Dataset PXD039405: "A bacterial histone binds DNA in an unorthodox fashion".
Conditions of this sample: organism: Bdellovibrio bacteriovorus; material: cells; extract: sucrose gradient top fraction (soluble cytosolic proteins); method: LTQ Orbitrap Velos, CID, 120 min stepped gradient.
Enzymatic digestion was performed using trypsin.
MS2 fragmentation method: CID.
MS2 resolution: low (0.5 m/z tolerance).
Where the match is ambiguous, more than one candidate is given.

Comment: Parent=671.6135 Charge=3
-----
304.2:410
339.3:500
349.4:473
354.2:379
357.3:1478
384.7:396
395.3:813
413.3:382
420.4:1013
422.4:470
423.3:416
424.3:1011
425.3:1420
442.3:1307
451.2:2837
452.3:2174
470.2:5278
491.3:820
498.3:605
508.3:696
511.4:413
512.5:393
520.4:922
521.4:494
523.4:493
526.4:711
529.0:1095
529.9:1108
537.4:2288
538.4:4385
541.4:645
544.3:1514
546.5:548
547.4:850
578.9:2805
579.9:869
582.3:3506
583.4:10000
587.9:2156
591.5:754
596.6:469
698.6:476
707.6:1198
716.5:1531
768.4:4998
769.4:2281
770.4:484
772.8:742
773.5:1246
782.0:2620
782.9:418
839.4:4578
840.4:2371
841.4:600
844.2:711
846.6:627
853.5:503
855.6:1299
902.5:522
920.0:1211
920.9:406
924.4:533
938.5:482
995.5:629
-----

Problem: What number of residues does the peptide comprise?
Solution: Peptide length = 18 residues.

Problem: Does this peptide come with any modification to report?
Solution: Yes. What should be reported: oxidation on M6.

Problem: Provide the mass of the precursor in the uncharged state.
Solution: Using (m/z − 1.00728) × 3, the mass is 2011.819 Da.

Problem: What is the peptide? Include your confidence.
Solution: SHDGNM(ox)GESGSVAWMFER (99%)

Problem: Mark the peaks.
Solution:
304.2 y2
451.2 y3
582.3 y4
768.4 y5
839.4 y6
420.4 y6^2
938.5 y7
511.4 b5
844.2 b8
538.4 b11^2
587.9 b12^2
716.5 b14^2
782.0 b15^2
855.6 b16^2
920.0 b17^2
578.9 b12-H2O^2
707.6 b14-H2O^2
769.4 y5 isotope
840.4 y6 isotope